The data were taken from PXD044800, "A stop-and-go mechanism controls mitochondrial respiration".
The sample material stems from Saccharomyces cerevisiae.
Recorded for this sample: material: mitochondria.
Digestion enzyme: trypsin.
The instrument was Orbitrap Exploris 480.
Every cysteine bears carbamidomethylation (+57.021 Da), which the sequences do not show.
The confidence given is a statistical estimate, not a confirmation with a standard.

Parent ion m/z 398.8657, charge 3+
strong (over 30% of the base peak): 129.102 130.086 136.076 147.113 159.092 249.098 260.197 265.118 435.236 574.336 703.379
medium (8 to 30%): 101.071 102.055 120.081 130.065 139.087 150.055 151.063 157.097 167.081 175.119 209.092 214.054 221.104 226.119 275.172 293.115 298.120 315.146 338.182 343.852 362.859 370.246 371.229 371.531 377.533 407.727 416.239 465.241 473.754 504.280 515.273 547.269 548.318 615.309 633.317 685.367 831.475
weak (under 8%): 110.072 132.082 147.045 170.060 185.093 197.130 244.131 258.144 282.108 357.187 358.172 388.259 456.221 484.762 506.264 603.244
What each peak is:
147.113 y1
260.197 y2
388.259 y3
574.336 y4
703.379 y5
831.475 y6
416.239 y6^2
473.754 y7^2
547.269 y8^2
129.102 y1-18
130.086 y1-17
370.246 y3-18
371.229 y3-17
685.367 y5-18
407.727 y6-17^2
465.241 y7-17^2
515.273 y8-64^2
185.093 b2-64
603.244 b5-18
377.533 parent-64^3
101.071 Q immonium
102.055 E immonium
159.092 W immonium
Proposed peptides:
1. TM(ox)N(deam)KEWQLK | 99%
Modified residues: oxidation on M2 and deamidation on N3
Elemental formula: C52H83N13O17S
Theoretical neutral mass: 1193.5751 Da
Precursor error: +0.2 ppm
Backbone bonds with an ion: 8 of 8
Protein: Cytochrome c oxidase subunit 5A, mitochondrial (COX5A, P00424)
Species: Saccharomyces cerevisiae
Precursor neutral mass: 1193.575 Da